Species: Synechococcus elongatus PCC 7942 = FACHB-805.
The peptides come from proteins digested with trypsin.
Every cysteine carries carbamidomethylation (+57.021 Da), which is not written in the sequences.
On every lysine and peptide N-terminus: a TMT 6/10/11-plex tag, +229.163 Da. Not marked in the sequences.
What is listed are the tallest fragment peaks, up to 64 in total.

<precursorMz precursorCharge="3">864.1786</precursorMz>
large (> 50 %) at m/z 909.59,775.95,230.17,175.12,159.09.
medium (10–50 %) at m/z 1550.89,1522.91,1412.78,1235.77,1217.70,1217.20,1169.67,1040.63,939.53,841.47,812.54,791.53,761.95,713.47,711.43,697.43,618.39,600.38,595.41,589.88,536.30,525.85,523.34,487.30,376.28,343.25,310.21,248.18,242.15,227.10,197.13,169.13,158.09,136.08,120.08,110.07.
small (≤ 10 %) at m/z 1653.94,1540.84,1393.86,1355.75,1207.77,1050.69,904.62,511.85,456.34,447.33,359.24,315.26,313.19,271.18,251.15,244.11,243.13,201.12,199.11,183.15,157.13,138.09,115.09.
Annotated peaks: y1-NH3 at 158.09, imm(W) at 159.09, internal-PV-CO at 169.13, y1 at 175.12, internal-PV at 197.13, intact tag at 230.17, internal-LQ at 242.15, internal-IE at 243.13, internal-GW at 244.11, y2-NH3 at 271.18, internal-PVI at 310.21, internal-LQA at 313.19, a1 at 315.26, b1 at 343.25, y3 at 359.24, b2 at 456.34, y4 at 487.30, b7++ at 525.85, b8++ at 589.88, b3-NH3 at 595.41, y5 at 600.38, b9++ at 618.39, b10++ at 711.43, y6 at 713.47, b11++ at 775.95, b5-NH3 at 791.53, y7 at 812.54, b12++ at 841.47, b6-NH3 at 904.62, y8 at 909.59, b14++ at 939.53, y9 at 1040.63, b7 at 1050.69, y10 at 1169.67, a9 at 1207.77, b9 at 1235.77, y11 at 1355.75, y12 at 1412.78, y13 at 1540.84, b11 at 1550.89
Call: LLRPVIEQGWEMPVLLQALR, very high, 99%
Mass error: +4.2 ppm
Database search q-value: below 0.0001
Protein match: HAD family hydrolase (Synpcc7942_0627, Q31QL0)
Taxon: Synechococcus elongatus
Order not shown by the fragments: R3-E7, A18-L19